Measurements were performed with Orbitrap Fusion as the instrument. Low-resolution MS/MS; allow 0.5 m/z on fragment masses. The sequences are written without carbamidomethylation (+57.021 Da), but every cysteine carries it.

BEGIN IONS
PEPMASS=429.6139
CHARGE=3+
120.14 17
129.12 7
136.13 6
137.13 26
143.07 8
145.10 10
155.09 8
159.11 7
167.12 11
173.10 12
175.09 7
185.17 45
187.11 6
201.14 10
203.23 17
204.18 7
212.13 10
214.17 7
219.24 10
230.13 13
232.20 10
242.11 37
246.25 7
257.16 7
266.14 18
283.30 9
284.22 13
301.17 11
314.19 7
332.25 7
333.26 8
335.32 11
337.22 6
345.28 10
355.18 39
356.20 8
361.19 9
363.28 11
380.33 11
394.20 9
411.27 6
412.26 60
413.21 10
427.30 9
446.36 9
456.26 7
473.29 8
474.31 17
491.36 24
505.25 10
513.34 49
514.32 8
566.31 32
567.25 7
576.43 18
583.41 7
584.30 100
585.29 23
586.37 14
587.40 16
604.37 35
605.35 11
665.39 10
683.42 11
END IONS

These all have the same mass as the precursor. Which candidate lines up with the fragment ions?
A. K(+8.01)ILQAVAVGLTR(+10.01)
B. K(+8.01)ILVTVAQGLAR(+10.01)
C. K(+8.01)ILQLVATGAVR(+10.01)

C, which is K(+8.01)ILQLVATGAVR(+10.01). Count the b and y ions that match: 6 for A, 3 for B and 13 for C.

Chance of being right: 99%
Identified fragments: 167.12 (y1-H2O); 185.17 (y1); 232.20 (b2-H2O); 246.25 (b4++); 257.16 (y5++); 284.22 (y2); 335.32 (a3); 337.22 (y3-H2O); 345.28 (b3-H2O); 355.18 (y3); 356.20 (y3 iso1); 363.28 (b3); 412.26 (y4); 413.21 (y4 iso1); 473.29 (b4-H2O); 474.31 (b4-NH3); 491.36 (b4); 513.34 (y5); 514.32 (y5 iso1); 584.30 (y6); 585.29 (y6 iso1); 587.40 (b5-NH3); 604.37 (b5); 605.35 (b5 iso1); 683.42 (y7)